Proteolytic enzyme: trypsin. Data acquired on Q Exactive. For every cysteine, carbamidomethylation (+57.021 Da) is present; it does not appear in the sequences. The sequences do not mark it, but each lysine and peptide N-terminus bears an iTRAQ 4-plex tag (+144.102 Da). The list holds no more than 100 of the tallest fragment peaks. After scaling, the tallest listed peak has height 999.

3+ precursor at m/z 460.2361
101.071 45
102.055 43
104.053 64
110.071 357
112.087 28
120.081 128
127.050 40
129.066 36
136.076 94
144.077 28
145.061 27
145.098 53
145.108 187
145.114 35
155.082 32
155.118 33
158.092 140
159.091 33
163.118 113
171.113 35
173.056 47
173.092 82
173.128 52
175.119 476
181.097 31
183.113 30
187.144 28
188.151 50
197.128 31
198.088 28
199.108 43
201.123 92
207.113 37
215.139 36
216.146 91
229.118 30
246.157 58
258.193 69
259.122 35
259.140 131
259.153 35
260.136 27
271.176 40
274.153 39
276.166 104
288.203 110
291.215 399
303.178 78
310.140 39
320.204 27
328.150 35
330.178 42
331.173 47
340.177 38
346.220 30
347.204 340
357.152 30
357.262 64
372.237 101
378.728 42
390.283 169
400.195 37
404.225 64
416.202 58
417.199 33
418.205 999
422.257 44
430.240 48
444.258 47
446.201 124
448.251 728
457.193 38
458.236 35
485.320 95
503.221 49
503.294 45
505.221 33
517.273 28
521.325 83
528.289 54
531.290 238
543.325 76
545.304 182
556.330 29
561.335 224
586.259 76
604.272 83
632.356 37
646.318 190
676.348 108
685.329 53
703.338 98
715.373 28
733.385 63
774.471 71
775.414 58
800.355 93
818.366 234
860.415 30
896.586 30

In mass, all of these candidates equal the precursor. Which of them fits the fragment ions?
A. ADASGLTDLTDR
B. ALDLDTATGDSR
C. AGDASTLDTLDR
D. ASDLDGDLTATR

Answer: D (ASDLDGDLTATR). Matched b and y ions: 3 for A, 3 for B, 2 for C and 13 for D.

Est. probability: 99%
Ion assignments: 175.119 is y(1)+, 276.166 is y(2)+, 347.204 is y(3)+, 448.251 is y(4)+, 561.335 is y(5)+, 733.385 is y(7)+, 216.146 is b(1)+, 303.178 is b(2)+, 418.205 is b(3)+, 531.290 is b(4)+, 646.318 is b(5)+, 703.338 is b(6)+, 818.366 is b(7)+, 158.092 is y(1)-NH3+, 259.140 is y(2)-NH3+, 330.178 is y(3)-NH3+, 430.240 is y(4)-H2O+, 543.325 is y(5)-H2O+, 715.373 is y(7)-H2O+, 400.195 is b(3)-H2O+, 685.329 is b(6)-H2O+, 800.355 is b(7)-H2O+, 188.151 is a(1)+, 503.294 is a(4)+, 145.061 is int DG-CO, 145.098 is int TA-CO, 155.082 is int TA-H2O, 173.056 is int DG, 173.092 is int TA, 187.144 is int LT-CO, 197.128 is int LT-H2O, 201.123 is int DL-CO, 215.139 is int LT, 229.118 is int DL, 112.087 is imm. R-NH3, 145.108 is tag ion